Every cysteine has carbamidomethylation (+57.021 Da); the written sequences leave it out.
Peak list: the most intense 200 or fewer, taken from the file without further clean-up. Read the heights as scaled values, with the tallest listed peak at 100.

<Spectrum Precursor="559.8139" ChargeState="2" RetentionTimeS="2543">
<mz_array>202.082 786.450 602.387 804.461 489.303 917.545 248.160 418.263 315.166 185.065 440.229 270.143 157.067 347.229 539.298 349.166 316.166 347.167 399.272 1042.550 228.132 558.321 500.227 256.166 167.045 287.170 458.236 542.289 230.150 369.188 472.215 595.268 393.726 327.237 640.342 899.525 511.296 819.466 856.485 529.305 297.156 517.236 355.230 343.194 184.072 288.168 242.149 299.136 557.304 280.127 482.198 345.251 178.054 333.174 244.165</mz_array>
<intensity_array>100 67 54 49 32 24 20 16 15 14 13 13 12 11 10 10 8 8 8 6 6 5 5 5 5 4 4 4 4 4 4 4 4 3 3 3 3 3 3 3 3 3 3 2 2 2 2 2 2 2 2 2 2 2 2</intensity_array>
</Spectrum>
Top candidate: SNIW[+15.9949]LAAVTK
Reliability: 90%
Modified residues: oxidation on W4
Mass error: +0.1 ppm
Explained intensity: 72%
Cleavages seen: 7 of 9
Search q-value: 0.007
Order taken from the database: S1-N2, T9-K10
Ion assignments:
b2-H2O: 184.07
b2: 202.08
NI internal: 228.13
y2-H2O: 230.15
AAV internal: 242.15
y2: 248.16
LAA internal: 256.17
a3: 287.17
b3-H2O: 297.16
b3: 315.17
IW[+15.9949] internal: 316.17
y3: 347.23
y7-H2O++: 393.73
y4: 418.26
W[+15.9949]LAA internal: 458.24
y5: 489.30
b4: 517.24
y6: 602.39
y7-H2O: 786.45
y7: 804.46
y8: 917.55

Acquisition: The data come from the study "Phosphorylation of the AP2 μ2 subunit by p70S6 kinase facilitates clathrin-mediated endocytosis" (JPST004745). Sampled organism(s): Rattus rattus. Protease for the digest: trypsin. Instrument used: LTQ Orbitrap Elite.